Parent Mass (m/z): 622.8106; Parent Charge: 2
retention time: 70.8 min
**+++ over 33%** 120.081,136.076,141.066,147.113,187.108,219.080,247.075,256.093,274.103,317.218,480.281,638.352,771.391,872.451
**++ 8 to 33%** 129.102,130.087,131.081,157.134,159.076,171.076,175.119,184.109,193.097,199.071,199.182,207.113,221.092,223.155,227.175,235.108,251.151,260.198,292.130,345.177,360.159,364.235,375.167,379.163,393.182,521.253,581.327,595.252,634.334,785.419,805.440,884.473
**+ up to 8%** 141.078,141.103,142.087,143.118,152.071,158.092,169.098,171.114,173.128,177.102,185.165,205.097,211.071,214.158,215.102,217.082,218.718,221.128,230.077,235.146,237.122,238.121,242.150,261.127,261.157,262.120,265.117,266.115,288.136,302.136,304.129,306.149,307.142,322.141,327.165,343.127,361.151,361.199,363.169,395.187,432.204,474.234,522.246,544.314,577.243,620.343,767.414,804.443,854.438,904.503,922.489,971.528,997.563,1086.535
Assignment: GTDVSFGTYGLK
ID confidence: 99%
Other contenders: none
Mods: none; Mass error: -1.5 ppm; Explained intensity: 61%; Bonds covered: 10 of 11; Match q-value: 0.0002; Taxon: Proteus mirabilis; Observed mass: 1243.607 Da; Order taken from the database: G1-T2
Peak identities: 120.081 imm. F, 129.102 y1-H2O, 130.087 y1-NH3, 131.081 a2, 136.076 imm. Y, 141.066 b2-H2O, 143.118 internal GL-CO, 147.113 y1, 159.076 b2, 169.098 internal VS-H2O, 171.114 internal GL, 177.102 internal FG-CO, 187.108 internal VS, 193.097 internal YG-CO, 199.071 internal TD-H2O, 205.097 internal FG, 207.113 internal SF-CO, 215.102 internal DV, 217.082 internal TD, 221.092 internal YG, 235.108 internal SF, 237.122 internal TY-CO, 256.093 b3-H2O, 260.198 y2, 265.117 internal TY, 274.103 b3, 292.130 internal SFG, 302.136 internal DVS, 304.129 internal GTY-H2O, 317.218 y3, 322.141 internal GTY, 379.163 internal GTYG, 480.281 y4, 581.327 y5, 620.343 y6-H2O, 638.352 y6, 767.414 y7-H2O, 785.419 y7, 854.438 y8-H2O, 872.451 y8, 971.528 y9, 1086.535 y10

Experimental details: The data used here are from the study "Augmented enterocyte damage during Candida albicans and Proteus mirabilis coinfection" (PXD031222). The study's record names Candida albicans and Proteus mirabilis HI4320. Sample conditions: strain: HI4320; medium: KBM cell culture medium; treatment: none (unconditioned medium); time: 5 h. The enzyme used for digestion was trypsin. Data acquired on Q Exactive HF.